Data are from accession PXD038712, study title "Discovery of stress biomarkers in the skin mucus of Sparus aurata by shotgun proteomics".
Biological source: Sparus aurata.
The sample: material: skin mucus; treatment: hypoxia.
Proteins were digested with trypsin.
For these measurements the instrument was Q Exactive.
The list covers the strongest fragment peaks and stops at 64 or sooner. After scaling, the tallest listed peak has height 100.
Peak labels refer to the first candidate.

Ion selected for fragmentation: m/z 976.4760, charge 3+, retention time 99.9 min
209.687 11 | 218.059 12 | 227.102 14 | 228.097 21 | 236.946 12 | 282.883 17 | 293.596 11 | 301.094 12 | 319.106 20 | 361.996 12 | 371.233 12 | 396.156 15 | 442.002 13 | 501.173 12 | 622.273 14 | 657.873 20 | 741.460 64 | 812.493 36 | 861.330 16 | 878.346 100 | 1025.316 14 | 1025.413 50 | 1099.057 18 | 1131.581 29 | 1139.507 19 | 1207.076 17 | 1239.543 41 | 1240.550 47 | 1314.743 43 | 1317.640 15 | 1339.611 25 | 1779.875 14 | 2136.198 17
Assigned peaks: y6 (741.460) | y6²⁺ (371.233) | y7 +A (812.493) | y11 (1314.743) | y11²⁺ (657.873) | y15 (1779.875) | y19²⁺ (1099.057) | y21²⁺ +TD (1207.076)
Rank 1: EGISQTDTTNTFC[Carbamidomethyl]GTPEYLAPEVLRK
Confidence in the match: possible, 60%
Other possibilities: something unlisted - possible, 40%
Observed mass: 2926.406 Da
Likely co-fragmented peptide: GC[Carbamidomethyl]TMYVTLFPC[Carbamidomethyl]NEC[Carbamidomethyl]AK (2+, m/z 975.92): b2 (218.059) | b3 (319.106) | y7 (878.346) | y8 (1025.413) | y10 (1239.543)